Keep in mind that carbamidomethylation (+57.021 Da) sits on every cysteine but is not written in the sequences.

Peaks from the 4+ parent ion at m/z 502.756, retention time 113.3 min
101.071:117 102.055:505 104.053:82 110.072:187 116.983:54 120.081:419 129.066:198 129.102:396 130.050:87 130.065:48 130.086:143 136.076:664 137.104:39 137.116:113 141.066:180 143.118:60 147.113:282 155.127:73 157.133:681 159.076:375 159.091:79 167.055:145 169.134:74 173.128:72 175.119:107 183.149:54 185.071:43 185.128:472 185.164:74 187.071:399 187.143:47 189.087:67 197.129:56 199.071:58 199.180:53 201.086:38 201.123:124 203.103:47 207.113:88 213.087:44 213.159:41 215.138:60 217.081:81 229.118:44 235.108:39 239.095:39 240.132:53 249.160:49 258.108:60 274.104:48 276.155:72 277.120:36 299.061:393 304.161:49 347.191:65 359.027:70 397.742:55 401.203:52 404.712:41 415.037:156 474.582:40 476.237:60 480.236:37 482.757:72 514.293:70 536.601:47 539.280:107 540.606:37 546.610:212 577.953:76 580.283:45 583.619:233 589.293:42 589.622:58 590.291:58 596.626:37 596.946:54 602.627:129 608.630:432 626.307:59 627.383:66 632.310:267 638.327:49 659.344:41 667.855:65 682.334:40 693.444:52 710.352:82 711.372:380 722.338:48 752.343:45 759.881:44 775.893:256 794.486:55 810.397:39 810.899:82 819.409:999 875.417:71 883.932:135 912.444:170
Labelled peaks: 101.07 is AG-CO internal, 102.06 is Imm-E, 120.08 is Imm-F, 129.07 is AG internal, 129.10 is y_1-H2O, 130.09 is y_1-NH3, 147.11 is y_1, 157.13 is a_2, 159.08 is GE-CO internal, 185.13 is b_2, 187.07 is GE internal, 189.09 is ES-CO internal, 199.07 is ES-H2O internal, 201.09 is EA internal, 217.08 is ES internal, 258.11 is AGE internal, 274.10 is GES internal, 276.16 is y_2, 277.12 is FE internal, 347.19 is y_3, 474.58 is y_12 3+, 476.24 is y_4, 546.61 is y_14 3+, 589.62 is y_15 3+, 608.63 is y_16 3+, 632.31 is y_17 3+, 659.34 is y_11-NH3 2+, 667.86 is y_11 2+, 711.37 is y_12 2+, 752.34 is y_6, 775.89 is y_13 2+, 810.40 is y_14-H2O 2+, 810.90 is y_14-NH3 2+, 819.41 is y_14 2+, 875.42 is y_15-NH3 2+, 883.93 is y_15 2+, 912.44 is y_16 2+
Likeliest peptide: LAGESESNLRKAFEEAEK (near certain, 99%)
Molecular formula: C85H138N24O32
Share of listed intensity explained: 59%
Bond coverage: 12 of 17
Taxon: Homo sapiens
Residues whose order the peaks leave open: N8-A12, F13-E14

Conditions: The sample was prepared from Homo sapiens. Recorded for this sample: material: breast tumour tissue (FFPE) spiked with super-SILAC mix. Digest: trypsin. Peptide fragmentation: HCD.